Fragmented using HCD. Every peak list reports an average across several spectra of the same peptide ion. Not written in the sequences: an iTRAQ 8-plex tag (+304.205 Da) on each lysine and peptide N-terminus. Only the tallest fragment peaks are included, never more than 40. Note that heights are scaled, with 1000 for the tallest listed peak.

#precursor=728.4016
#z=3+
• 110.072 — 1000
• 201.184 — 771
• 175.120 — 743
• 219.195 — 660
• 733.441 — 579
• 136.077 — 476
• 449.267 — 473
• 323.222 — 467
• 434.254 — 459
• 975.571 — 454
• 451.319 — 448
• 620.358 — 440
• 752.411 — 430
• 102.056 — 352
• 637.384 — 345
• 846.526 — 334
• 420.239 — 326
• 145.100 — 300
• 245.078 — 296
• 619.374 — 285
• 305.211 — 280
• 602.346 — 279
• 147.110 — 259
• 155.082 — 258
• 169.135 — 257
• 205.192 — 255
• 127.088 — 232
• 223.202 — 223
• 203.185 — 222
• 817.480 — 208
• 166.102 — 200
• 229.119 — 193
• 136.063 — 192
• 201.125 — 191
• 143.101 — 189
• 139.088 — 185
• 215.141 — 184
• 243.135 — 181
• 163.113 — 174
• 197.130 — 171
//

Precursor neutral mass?
2182.183 Da, which is the difference m/z − 1.00728 multiplied by 3.

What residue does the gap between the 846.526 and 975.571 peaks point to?
The distance between the peaks is 129.045, which fits the residue mass of glutamate (E), 129.043.

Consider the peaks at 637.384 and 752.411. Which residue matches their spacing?
Peak-to-peak difference 115.027; matches aspartate (D), residue mass 115.027.

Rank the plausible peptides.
{"DISIIEIDEVDGEK": "almost certain"}

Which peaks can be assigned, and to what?
- E immonium, 102.056
- cleaved tag, 305.211
- b1, 420.239
- y1, 451.319
- b3-H2O, 602.346
- y3-H2O, 619.374
- b3, 620.358
- y3, 637.384
- b4, 733.441
- y4, 752.411
- b5, 846.526
- b6, 975.571

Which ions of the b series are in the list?
b1, b3, b4, b5 and b6.

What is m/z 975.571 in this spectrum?
m/z 975.571: b6, the first 6 residues (DISIIE), charge 1+.

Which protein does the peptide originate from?
Chaperone protein DnaK (dnaK, P0A6Y8), residues 201 to 214.